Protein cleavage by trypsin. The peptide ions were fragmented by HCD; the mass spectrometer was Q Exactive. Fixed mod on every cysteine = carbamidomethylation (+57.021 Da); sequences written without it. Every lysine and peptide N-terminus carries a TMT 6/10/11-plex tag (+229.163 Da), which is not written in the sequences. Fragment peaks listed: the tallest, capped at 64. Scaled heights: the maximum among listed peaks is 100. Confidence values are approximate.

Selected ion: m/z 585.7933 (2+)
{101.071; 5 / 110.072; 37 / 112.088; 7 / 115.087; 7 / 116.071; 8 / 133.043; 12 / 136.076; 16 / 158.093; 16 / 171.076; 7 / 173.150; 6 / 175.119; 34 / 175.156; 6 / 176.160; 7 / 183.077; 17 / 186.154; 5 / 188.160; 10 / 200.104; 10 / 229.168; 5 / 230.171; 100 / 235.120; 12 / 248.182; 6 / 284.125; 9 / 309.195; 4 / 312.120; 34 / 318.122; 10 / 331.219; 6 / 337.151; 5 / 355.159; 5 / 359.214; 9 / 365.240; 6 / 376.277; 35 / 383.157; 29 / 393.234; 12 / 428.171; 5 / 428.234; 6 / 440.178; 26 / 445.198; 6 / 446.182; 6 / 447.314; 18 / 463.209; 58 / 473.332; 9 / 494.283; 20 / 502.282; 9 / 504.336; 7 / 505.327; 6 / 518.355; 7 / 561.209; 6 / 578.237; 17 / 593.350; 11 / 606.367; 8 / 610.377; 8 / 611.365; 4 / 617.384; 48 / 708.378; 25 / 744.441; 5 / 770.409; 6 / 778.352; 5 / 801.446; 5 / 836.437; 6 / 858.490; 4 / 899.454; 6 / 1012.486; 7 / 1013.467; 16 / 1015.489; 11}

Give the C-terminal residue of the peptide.
R (arginine).

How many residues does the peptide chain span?
It contains 7 residues.

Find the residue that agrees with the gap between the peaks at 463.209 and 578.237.
The gap equals 115.028 and corresponds to asparagine (N) with deamidation, which has a residue mass of 115.027.

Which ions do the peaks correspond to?
175.119 y1 | 463.209 y3 | 578.237 y4 | 778.352 y6 | 393.234 b1 | 494.283 b2 | 593.350 b3 | 708.378 b4 | 836.437 b5 | 158.093 y1-NH3 | 318.122 y2-NH3 | 445.198 y3-H2O | 446.182 y3-NH3 | 561.209 y4-NH3 | 365.240 a1 | 101.071 imm(Q) | 112.088 imm(R-NH3) | 133.043 imm(C(cam)) | 136.076 imm(Y) | 230.171 intact tag

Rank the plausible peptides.
YTVN(+0.98)QCR
Posterior probability: 99%
Also possible: none close

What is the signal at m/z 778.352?
m/z 778.352 represents y6, namely the last 6 residues (TVNQCR), charge 1+.